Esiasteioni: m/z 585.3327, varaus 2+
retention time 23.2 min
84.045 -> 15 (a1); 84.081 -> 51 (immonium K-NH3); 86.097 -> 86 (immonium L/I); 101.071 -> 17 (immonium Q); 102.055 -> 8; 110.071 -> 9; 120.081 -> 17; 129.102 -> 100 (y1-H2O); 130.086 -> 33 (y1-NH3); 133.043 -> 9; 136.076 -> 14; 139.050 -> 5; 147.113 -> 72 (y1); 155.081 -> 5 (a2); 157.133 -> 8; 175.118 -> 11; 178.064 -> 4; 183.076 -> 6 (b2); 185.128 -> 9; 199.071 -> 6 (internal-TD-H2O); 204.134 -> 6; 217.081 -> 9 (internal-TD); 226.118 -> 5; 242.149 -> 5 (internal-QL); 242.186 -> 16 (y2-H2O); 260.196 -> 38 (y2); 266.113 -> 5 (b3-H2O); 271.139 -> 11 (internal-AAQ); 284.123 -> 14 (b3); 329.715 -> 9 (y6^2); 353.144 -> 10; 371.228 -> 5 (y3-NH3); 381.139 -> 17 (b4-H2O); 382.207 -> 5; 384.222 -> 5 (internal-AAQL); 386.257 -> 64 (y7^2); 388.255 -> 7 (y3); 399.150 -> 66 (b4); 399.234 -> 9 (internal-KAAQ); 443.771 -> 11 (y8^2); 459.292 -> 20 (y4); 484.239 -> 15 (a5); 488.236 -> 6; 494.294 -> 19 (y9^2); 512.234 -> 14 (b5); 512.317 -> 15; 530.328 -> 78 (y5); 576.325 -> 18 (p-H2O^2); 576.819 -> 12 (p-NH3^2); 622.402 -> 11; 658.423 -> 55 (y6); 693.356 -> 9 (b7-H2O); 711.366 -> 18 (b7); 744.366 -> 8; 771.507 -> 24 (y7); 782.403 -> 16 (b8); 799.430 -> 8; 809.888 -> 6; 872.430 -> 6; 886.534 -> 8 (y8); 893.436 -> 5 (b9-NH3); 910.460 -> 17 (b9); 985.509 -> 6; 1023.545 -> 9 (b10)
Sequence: (pyro)-QATDLKAAQLK
Certainty: near certain, 99%
Modified residues: cyclisation to pyroglutamate on the N-terminus
Formula: C51H88N14O17
Monoisotopic mass: 1168.6452 Da
Protein match: G patch domain-containing protein 1 (GPATCH1, Q9BRR8)
Protein's organism: Homo sapiens
Neutral mass: 1168.651 Da
Residues the ladder does not order: Q1-A2

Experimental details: The sample was sourced from Homo sapiens. Experimental condition: strain: HEK293T; material: cells. Protease used: trypsin. Method used for fragmentation: HCD.